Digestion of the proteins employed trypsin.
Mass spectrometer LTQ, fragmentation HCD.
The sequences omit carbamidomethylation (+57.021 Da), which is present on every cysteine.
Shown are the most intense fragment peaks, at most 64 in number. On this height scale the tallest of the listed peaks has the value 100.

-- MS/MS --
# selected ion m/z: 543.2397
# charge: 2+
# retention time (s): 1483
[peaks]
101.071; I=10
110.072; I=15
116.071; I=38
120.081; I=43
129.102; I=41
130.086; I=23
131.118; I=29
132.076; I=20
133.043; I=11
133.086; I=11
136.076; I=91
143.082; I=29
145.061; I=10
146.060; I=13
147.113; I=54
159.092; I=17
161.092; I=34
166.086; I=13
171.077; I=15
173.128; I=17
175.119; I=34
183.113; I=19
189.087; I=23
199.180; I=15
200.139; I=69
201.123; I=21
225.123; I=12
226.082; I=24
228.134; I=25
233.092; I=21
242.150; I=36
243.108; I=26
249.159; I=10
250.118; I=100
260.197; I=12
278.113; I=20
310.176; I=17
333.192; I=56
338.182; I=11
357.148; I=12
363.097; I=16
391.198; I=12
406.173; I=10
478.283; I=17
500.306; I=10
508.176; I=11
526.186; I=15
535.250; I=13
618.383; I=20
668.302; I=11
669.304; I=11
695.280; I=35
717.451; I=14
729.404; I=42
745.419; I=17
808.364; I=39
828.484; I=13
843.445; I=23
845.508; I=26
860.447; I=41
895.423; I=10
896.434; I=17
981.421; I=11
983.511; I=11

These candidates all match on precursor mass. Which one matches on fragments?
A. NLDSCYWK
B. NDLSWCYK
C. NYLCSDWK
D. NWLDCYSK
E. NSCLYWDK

C. How many b and y ions does each candidate match? 3 for A, 2 for B, 7 for C, 1 for D and 1 for E.

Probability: 0.99
Labelled peaks:
129.102 y(1)-18
130.086 y(1)-17
133.043 immonium C(cam)
136.076 immonium Y
147.113 y(1)
159.092 immonium W
250.118 a(2)
278.113 b(2)
333.192 y(2)
363.097 CSD internal
391.198 b(3)
535.250 y(4)
695.280 y(5)
808.364 y(6)